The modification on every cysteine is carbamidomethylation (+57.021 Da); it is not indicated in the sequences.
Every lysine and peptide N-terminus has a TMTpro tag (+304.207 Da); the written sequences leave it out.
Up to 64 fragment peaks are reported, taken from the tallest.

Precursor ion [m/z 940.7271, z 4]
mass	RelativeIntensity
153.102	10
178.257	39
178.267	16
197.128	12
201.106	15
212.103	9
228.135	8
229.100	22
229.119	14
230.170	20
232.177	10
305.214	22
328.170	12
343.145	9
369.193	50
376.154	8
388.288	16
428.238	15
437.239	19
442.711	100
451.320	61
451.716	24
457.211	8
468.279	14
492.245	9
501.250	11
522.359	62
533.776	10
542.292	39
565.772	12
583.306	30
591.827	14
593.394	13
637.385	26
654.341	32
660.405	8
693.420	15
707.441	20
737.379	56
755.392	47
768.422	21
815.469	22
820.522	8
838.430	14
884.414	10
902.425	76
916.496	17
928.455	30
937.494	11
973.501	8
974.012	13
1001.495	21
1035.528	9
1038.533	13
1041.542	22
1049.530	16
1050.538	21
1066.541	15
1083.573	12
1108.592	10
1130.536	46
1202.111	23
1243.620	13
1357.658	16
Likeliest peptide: YDATM(ox)VEINPMVEDSDGKVLCMDAK
Confidence: 99%
Modifications: oxidation on M5 | Mass error: +2.6 ppm | Matched intensity: 60% | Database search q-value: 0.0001 | Protein match: Succinate--CoA ligase [ADP-forming] subunit beta, mitochondrial (Sucla2, Q9Z2I9) | Species: Mus musculus | Neutral mass: 3758.879 Da | Order not shown by the fragments: P10-V12, S15-D16, G17-V19
Annotation:
m/z 451.32: y(1)
m/z 522.36: y(2)
m/z 637.39: y(3)
m/z 768.42: y(4)
m/z 928.46: y(5)
m/z 1041.54: y(6)
m/z 815.47: y(9)²⁺
m/z 916.50: y(11)²⁺
m/z 974.01: y(12)²⁺
m/z 1038.53: y(13)²⁺
m/z 1202.11: y(16)²⁺
m/z 468.28: b(1)
m/z 583.31: b(2)
m/z 654.34: b(3)
m/z 755.39: b(4)
m/z 902.43: b(5)
m/z 1001.50: b(6)
m/z 1130.54: b(7)
m/z 1243.62: b(8)
m/z 1357.66: b(9)
m/z 737.38: b(4)-H2O
m/z 838.43: b(5)-CH4SO
m/z 884.41: b(5)-H2O
m/z 937.49: b(6)-CH4SO
m/z 1066.54: b(7)-CH4SO
m/z 973.50: a(6)
m/z 201.11: internal-PM-CO
m/z 212.10: internal-NP
m/z 228.14: internal-IN
m/z 229.10: internal-PM
m/z 229.12: internal-VE
m/z 328.17: internal-PMV
m/z 343.15: internal-NPM
m/z 376.15: internal-M(ox)VE
m/z 457.21: internal-PMVE
m/z 305.21: cleaved tag
Likely also present: LGEHNIDVLEGNEQFINAAK, 3+, precursor 940.51. Ions: y(3) 593.39, y(4) 707.44, y(5) 820.52, b(7) 1083.57

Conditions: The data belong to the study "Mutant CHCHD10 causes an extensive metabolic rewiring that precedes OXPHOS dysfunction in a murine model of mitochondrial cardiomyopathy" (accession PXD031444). The sample derives from Mus musculus. Experimental condition: material: heart. enzyme=trypsin. For these measurements the instrument was Orbitrap Fusion Lumos and fragmentation was done by HCD.